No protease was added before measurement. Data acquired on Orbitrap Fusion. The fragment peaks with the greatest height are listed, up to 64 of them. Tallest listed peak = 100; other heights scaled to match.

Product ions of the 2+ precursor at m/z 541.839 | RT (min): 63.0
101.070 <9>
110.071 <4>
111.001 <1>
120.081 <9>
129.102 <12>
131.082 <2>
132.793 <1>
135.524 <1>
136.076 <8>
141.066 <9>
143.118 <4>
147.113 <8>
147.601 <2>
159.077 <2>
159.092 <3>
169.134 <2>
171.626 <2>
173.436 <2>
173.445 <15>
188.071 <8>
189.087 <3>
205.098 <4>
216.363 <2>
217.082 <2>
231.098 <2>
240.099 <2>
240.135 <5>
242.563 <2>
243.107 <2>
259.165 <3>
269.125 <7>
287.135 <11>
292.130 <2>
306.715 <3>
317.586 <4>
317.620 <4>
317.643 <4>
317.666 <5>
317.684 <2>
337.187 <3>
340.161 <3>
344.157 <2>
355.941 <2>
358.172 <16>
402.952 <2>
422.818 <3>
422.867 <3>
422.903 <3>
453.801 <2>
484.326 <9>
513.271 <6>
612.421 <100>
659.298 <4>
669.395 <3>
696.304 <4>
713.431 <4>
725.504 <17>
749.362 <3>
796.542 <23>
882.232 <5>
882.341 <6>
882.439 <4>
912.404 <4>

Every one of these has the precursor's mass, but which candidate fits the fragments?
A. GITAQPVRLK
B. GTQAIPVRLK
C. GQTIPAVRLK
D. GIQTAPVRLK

Best fit: B
The number of matched b and y ions is 3 for A, 8 for B, 3 for C and 3 for D.

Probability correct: 0.99
Interpreted peaks: immonium Q = 101.070 | y1-H2O = 129.102 | a2 = 131.082 | b2-H2O = 141.066 | y1 = 147.113 | b2 = 159.077 | b3-H2O = 269.125 | b3 = 287.135 | y5(2+) = 306.715 | b4-H2O = 340.161 | b4 = 358.172 | y5 = 612.421 | y6 = 725.504 | y7 = 796.542